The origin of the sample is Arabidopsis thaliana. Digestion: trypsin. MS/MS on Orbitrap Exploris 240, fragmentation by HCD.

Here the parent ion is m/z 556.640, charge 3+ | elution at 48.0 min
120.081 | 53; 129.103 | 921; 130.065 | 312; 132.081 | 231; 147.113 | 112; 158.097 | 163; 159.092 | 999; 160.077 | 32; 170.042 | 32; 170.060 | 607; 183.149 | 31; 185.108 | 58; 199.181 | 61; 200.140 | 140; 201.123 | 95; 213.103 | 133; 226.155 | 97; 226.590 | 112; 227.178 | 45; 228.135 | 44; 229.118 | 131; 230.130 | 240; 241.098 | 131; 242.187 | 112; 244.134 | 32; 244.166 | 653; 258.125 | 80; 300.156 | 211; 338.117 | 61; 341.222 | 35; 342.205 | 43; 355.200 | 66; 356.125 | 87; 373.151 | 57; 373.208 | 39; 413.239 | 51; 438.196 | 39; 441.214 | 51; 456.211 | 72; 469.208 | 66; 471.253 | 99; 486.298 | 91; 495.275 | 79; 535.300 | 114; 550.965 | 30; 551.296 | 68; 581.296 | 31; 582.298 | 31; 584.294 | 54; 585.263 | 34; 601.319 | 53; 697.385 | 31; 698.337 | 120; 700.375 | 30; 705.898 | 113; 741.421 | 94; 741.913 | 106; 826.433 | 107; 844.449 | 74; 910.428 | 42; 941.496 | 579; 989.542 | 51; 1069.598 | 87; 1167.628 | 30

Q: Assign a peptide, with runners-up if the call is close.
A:
- WADLIKPGSVDIEPK | 99%

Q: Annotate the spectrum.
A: 147.113 -> y1; 244.166 -> y2; 373.208 -> y3; 486.298 -> y4; 601.319 -> y5; 844.449 -> y8; 941.496 -> y9; 471.253 -> y9++; 1069.598 -> y10; 535.300 -> y10++; 705.898 -> y13++; 741.421 -> y14++; 258.125 -> b2; 373.151 -> b3; 129.103 -> y1-H2O; 226.155 -> y2-H2O; 355.200 -> y3-H2O; 584.294 -> y5-NH3; 826.433 -> y8-H2O; 697.385 -> y13-NH3++; 230.130 -> a2; 550.965 -> prec-NH3+++; 199.181 -> int(LI-CO); 201.123 -> int(DL-CO); 227.178 -> int(LI); 229.118 -> int(DL); 242.187 -> int(IK); 300.156 -> int(ADL); 342.205 -> int(DLI); 413.239 -> int(ADLI); 456.211 -> int(PGSVD); 159.092 -> imm(W)

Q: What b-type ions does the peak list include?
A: b2 and b3.

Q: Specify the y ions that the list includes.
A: y1, y2, y3, y4, y5, y8, y9, y10, y13 and y14.